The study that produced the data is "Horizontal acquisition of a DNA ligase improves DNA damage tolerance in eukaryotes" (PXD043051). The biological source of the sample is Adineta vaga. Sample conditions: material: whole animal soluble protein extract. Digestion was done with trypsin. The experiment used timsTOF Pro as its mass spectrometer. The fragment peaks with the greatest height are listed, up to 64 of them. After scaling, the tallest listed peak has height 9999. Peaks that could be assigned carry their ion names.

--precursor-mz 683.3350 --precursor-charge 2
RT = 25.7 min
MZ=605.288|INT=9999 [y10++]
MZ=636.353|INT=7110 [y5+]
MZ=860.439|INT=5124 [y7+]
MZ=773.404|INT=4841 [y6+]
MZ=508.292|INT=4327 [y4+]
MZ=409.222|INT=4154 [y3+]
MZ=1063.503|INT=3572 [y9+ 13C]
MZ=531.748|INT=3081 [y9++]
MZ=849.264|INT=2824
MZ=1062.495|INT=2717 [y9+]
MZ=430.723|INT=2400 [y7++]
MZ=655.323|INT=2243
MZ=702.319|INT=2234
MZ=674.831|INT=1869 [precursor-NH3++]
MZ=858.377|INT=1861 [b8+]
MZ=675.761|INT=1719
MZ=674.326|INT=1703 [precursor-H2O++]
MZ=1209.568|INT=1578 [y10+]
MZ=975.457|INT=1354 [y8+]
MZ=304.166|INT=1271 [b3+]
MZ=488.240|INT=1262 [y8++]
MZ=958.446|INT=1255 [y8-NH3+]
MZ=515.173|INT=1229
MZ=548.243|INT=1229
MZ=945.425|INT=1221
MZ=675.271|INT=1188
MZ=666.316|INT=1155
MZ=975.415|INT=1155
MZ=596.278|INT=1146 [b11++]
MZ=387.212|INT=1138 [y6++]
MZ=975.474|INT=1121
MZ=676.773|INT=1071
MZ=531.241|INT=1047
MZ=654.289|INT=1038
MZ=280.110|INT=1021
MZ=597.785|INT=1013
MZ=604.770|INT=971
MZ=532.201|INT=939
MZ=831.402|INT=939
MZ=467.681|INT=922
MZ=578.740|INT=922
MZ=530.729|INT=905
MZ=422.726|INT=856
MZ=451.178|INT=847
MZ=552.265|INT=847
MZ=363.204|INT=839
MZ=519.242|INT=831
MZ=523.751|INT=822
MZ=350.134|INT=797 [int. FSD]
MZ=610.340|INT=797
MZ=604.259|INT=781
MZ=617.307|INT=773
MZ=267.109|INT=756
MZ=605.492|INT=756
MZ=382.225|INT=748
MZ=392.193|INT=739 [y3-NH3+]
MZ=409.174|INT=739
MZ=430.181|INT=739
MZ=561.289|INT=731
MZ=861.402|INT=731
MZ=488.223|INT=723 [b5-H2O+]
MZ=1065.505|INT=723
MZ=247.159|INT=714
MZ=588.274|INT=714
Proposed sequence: GVFSDSHQVYAR - confident, 99%
Modifications: none | Formula: C60H88N18O19 | Calculated monoisotopic mass: 1364.6473 Da | Bond coverage: 9 of 11 | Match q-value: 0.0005 | Neutral mass: 1364.655 Da